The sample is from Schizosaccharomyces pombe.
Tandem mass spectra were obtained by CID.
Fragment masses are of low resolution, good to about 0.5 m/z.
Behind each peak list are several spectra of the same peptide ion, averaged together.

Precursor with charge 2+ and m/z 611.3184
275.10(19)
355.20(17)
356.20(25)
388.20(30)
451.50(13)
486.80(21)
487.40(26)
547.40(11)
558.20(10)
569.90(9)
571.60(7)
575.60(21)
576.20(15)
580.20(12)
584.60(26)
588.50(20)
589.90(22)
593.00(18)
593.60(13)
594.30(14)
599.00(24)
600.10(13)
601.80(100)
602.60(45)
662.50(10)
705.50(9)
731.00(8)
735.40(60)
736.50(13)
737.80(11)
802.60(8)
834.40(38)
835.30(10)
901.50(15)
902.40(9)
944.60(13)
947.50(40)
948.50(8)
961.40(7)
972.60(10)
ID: NC(+57.02)LVFDLVNK - secure, 99%
Explained intensity: 36%
Protein: Probable lipase C1672.09 (SPCC1672.09, O74430)
Organism: Schizosaccharomyces pombe
Stretches of unproven order: N1-C2, D6-V8, N9-K10
Peak labels: [(588.50, "y5"), (735.40, "y6"), (834.40, "y7"), (947.50, "y8"), (275.10, "b2"), (388.20, "b3"), (487.40, "b4"), (961.40, "b8"), (944.60, "b8-NH3"), (736.50, "y6 isotope"), (835.30, "y7 isotope"), (948.50, "y8 isotope")]